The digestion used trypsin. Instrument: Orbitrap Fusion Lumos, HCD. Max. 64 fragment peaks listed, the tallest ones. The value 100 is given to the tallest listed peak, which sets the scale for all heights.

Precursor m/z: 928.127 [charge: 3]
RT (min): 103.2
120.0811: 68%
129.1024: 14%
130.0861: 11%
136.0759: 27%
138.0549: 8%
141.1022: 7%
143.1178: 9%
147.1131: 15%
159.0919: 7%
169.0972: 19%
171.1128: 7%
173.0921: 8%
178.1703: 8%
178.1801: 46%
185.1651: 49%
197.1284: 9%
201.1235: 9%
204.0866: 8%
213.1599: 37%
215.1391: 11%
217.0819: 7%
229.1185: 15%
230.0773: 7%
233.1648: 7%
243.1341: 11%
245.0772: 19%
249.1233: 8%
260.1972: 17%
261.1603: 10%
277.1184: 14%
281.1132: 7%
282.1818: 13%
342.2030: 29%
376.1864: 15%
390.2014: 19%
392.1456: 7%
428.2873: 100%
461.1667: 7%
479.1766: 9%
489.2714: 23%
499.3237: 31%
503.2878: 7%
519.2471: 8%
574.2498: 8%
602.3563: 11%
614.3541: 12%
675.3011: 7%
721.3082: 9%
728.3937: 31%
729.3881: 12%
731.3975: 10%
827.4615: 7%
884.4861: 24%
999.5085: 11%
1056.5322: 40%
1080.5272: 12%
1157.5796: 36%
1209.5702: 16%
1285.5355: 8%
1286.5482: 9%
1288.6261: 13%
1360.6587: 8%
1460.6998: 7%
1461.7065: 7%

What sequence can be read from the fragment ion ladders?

The 3+ precursor ion, m/z 928.127, has neutral mass 2781.359 Da.

The y ions, taken from the C-terminus, build up from water plus a proton (19.018):
y1 147.1131: +128.0953 = K
y2 260.1972: +113.0841 = L/I
y4 428.2873: +168.0901 = a gap that fits A + P (order open)
y5 499.3237: +71.0364 = A
y6 614.3541: +115.0304 = D
y7 728.3937: +114.0396 = N
y8 827.4615: +99.0678 = V
y9 884.4861: +57.0246 = G
y10 999.5085: +115.0224 = D
y11 1056.5322: +57.0237 = G
y12 1157.5796: +101.0474 = T
y13 1288.6261: +131.0465 = M
y15 1460.6998: +172.0737 = a gap that fits A + T (order open)
Between the last y ion and the whole peptide (MH+): 1321.67 = a gap (residues unknown)

b ions read from the N-terminal end; the starting point is a proton (1.007):
b2 213.1599: +212.1526 = a gap that fits L/I + V (order open)
b3 342.2030: +129.0431 = E
b4 489.2714: +147.0684 = F
b5 602.3563: +113.0849 = L/I
b6 731.3975: +129.0412 = maybe E
b ion 1080.5272: +349.1297 = a gap that fits W + Y (order open)
b ion 1209.5702: +129.0430 = E

From b 1209.5702, y 1460.6998 and the neutral mass: 113.10 = L/I

The steps fix <212.1526>EFL<129.0412><349.1297>EL<172.0737>MTGDGVNDA<168.0901>LK, where a mass stands for residues that they leave open. Read L as L or I.

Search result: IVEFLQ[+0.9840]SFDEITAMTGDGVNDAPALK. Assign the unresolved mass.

IV weighs 212.152, for the gap of 212.1526.
Q[+0.9840] weighs 129.043, for the gap of 129.0412.
SFD weighs 349.127, for the gap of 349.1297.
TA weighs 172.085, for the gap of 172.0737.
PA weighs 168.090, for the gap of 168.0901.
Peptide mass: 2781.342 Da (calculated).

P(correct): 0.99
Ion assignments:
imm F	120.0811
y1-18	129.1024
y1-17	130.0861
int AP-28	141.1022
y1	147.1131
int AP	169.0972
int TA	173.0921
a2	185.1651
int IT-18	197.1284
int VE-28	201.1235
b2	213.1599
int IT	215.1391
int Q[+0.9840]S	217.0819
int VE	229.1185
int ND	230.0773
int FL-28	233.1648
int LQ[+0.9840]	243.1341
int DE	245.0772
int EF-28	249.1233
y2	260.1972
int FL	261.1603
int EF	277.1184
int PAL	282.1818
b3	342.2030
int VEF	376.1864
int EFL	390.2014
int FDE	392.1456
y4	428.2873
int Q[+0.9840]SFD	479.1766
b4	489.2714
y5	499.3237
int EFLQ[+0.9840]	519.2471
b5	602.3563
y6	614.3541
y7	728.3937
b6	731.3975
y8	827.4615
y9	884.4861
y10	999.5085
y11	1056.5322
b9	1080.5272
y12	1157.5796
b10	1209.5702
y13	1288.6261
y15	1460.6998
y15 iso1	1461.7065